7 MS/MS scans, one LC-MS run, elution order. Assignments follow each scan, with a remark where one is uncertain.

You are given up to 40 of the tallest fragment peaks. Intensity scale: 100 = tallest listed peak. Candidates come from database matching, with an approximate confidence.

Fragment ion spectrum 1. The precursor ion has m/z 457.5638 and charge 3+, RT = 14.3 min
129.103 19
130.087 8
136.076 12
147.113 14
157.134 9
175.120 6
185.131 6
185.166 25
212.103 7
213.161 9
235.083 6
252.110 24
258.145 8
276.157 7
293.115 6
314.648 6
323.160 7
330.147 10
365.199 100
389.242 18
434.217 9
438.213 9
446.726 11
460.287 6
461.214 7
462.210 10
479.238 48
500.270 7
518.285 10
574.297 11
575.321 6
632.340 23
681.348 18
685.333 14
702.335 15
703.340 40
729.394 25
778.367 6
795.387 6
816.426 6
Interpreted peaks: 129.103 = y1-18, 130.087 = y1-17, 136.076 = imm(Y), 147.113 = y1, 212.103 = internal NP, 235.083 = b2-17, 252.110 = b2, 258.145 = y2-18, 276.157 = y2, 293.115 = internal YE, 365.199 = b3, 389.242 = y3, 438.213 = y7-17^2+, 446.726 = y7^2+, 462.210 = b4-17, 479.238 = b4, 500.270 = y4-18, 518.285 = y4, 681.348 = y5, 778.367 = y6-17, 795.387 = y6
Best match: NHLNPNYELEK (99%)
Share of listed intensity explained: 60%
From protein: Methyl-coenzyme M reductase subunit gamma (mcrG, Q6LWZ6)
Location: 20-30
Organism: Methanococcus maripaludis
Likely also present: LAPGDTALR [z=2] - 175.120 = y1, 185.131 = b2, 460.287 = y4, 575.321 = y5, 632.340 = y6, 729.394 = y7

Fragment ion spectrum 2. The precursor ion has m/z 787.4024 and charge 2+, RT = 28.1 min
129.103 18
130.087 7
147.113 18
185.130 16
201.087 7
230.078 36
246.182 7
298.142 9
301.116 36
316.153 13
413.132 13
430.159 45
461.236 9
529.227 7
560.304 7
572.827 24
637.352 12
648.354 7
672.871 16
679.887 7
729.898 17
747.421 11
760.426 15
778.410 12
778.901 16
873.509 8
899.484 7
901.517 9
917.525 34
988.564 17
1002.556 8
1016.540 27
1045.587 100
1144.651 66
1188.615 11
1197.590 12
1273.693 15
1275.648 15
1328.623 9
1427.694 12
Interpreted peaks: 129.103 = y1-18, 130.087 = y1-17, 147.113 = y1, 201.087 = internal AE, 230.078 = b2, 246.182 = y2, 301.116 = b3, 413.132 = b4-17, 430.159 = b4, 529.227 = b5, 572.827 = y11^2+, 637.352 = y12^2+, 648.354 = y5, 672.871 = y13^2+, 729.898 = y14^2+, 747.421 = y6, 778.901 = p-17^2+, 917.525 = y8, 988.564 = y9, 1045.587 = y10, 1144.651 = y11, 1197.590 = b12, 1273.693 = y12, 1328.623 = b13, 1427.694 = b14
Best match: DNAEVGAGIVRDMVK (90%)
Share of listed intensity explained: 76%
From protein: Methyl-accepting chemotaxis protein (DVU_1857, Q72AY3)
Location: 482-496
Organism: Nitratidesulfovibrio vulgaris
Likely also present: LALSGEEITVVNAEK [z=2] - 185.130 = b2, 461.236 = y4, 560.304 = y5, 760.426 = y7, 873.509 = y8, 1002.556 = y9, 1188.615 = y11, 1275.648 = y12

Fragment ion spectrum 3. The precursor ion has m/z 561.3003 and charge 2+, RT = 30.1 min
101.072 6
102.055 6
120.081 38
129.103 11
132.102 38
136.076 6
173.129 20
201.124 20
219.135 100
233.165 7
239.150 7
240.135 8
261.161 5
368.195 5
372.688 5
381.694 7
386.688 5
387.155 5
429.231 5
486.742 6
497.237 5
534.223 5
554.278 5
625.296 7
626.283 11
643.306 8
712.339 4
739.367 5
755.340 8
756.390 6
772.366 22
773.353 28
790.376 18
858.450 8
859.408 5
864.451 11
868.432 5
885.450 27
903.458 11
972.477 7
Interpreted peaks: 101.072 = a1, 102.055 = imm(E), 120.081 = imm(F), 132.102 = y1, 201.124 = y2-18, 219.135 = y2, 233.165 = internal FL-28, 239.150 = b2-18, 240.135 = b2-17, 261.161 = internal FL, 368.195 = b3-17, 386.688 = b6-18^2+, 387.155 = internal QEE, 486.742 = b8-18^2+, 497.237 = b4-17, 534.223 = internal QEEF, 625.296 = b5-18, 626.283 = b5-17, 643.306 = b5, 772.366 = b6-18, 773.353 = b6-17, 790.376 = b6, 885.450 = b7-18, 903.458 = b7, 972.477 = b8-18
Best match: QKQEEFLSL (99%)
Share of listed intensity explained: 78%
From protein: Large ribosomal subunit protein eL32 (rpl32e, Q6LXD6)
Location: 127-135
Organism: Methanococcus maripaludis

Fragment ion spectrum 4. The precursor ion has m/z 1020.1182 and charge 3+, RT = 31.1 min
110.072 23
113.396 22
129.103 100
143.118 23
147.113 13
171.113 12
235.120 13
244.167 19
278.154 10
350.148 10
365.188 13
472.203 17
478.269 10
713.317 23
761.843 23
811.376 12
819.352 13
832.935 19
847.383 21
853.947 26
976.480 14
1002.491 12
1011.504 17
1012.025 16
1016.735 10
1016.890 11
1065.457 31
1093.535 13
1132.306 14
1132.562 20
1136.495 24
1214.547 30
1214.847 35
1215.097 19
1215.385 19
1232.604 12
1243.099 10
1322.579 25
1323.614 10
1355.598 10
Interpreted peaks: 110.072 = imm(H), 129.103 = y1-18, 147.113 = y1, 350.148 = b3, 761.843 = b14^2+, 819.352 = b15^2+, 847.383 = y7, 1065.457 = y9, 1136.495 = y10, 1322.579 = y11
Best match: DPHMAIDGAHYVNTDVWASMGQEEEQK (90%)
Share of listed intensity explained: 37%
From protein: Ornithine carbamoyltransferase (argF, Q72D35)
Location: 204-230
Organism: Nitratidesulfovibrio vulgaris

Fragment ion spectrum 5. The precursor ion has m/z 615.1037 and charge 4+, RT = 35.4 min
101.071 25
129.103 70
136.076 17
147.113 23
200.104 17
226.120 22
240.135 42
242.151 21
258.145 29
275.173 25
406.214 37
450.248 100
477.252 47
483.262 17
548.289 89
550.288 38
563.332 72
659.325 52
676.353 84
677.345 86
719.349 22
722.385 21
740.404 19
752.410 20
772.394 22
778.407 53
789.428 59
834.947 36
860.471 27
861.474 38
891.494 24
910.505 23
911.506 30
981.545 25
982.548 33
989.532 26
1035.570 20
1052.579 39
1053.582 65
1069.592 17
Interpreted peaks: 450.248 = y4, 563.332 = y5, 772.394 = b8, 778.407 = b15^2+, 834.947 = b16^2+, 891.494 = b17^2+, 1069.592 = b11
Best match: SPSTDKGVILAKENDILLIGFAR (90%)
Share of listed intensity explained: 21%
From protein: TonB-dependent receptor protein:Formate dehydrogenase, subunit FdhD (MMP1233, Q6LXW3)
Location: 202-224
Organism: Methanococcus maripaludis
Likely also present: EKPQLGSLGAALQAAMQK [z=3] - 147.113 = y1, 258.145 = b2, 275.173 = y2, 406.214 = y3, 477.252 = y4, 483.262 = b4, 548.289 = y5, 789.428 = y7, 860.471 = y8, 910.505 = b9, 981.545 = b10, 1052.579 = b11

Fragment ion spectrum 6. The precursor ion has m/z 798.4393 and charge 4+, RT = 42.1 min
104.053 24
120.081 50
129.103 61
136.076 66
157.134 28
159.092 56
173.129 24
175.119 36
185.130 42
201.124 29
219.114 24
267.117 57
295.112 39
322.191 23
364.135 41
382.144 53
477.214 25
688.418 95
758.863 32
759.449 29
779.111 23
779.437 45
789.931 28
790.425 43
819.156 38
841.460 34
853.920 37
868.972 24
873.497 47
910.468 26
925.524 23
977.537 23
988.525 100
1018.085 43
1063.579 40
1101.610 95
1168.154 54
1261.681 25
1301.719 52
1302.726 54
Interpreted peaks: 120.081 = imm(F), 136.076 = imm(Y), 157.134 = a2, 159.092 = imm(W), 175.119 = y1, 185.130 = b2, 779.111 = y19^3+, 1168.154 = y19^2+, 1301.719 = y21-18^2+
Best match: LAVETGVWPLFEIENGEFKLNYKPLKR (60%)

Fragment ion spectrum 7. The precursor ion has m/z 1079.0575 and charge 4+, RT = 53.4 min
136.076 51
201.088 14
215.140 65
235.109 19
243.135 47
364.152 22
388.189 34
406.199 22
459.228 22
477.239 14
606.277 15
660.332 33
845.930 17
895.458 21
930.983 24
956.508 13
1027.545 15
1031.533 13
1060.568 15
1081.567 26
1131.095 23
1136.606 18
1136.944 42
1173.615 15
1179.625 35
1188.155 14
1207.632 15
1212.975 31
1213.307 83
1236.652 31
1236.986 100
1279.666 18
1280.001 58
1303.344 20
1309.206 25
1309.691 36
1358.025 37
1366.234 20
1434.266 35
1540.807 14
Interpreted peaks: 136.076 = imm(Y), 201.088 = internal AE, 215.140 = a2, 235.109 = internal YA, 243.135 = b2, 364.152 = internal YAE, 388.189 = y7^2+, 406.199 = b3, 459.228 = b4-18, 477.239 = b4, 606.277 = b5, 660.332 = y6, 845.930 = y15^2+, 895.458 = y16^2+, 930.983 = y17^2+, 956.508 = y26^3+, 1027.545 = y28^3+, 1060.568 = y29^3+, 1081.567 = y20^2+, 1131.095 = y21^2+, 1136.606 = y31^3+, 1136.944 = y31^3+ isotope, 1212.975 = y33^3+, 1213.307 = y33^3+ isotope, 1236.652 = y34^3+, 1236.986 = y34^3+ isotope, 1279.666 = y35^3+, 1280.001 = y35^3+ isotope, 1303.344 = y36^3+, 1434.266 = y26^2+, 1540.807 = y28^2+
Best match: EIYAEATQDLVNVHINEIVTSLAVSPLSRIDFDGGELER (90%)
Share of listed intensity explained: 82%
From protein: Trigger factor (tig, Q72CE9)
Location: 61-99
Organism: Nitratidesulfovibrio vulgaris

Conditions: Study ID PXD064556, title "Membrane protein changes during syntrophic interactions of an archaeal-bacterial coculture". Species in the dataset: Nitratidesulfovibrio vulgaris str. Hildenborough and Methanococcus maripaludis S2. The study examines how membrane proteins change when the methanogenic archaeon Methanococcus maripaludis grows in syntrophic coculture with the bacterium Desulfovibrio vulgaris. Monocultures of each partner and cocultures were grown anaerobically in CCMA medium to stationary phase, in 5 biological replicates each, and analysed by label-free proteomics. Conditions of this sample: material: whole cells; medium: CCMA medium, anaerobic, 37 °C; time: stationary phase. Protease: trypsin. Tandem mass spectra were obtained on Orbitrap Exploris 480 by means of HCD fragmentation.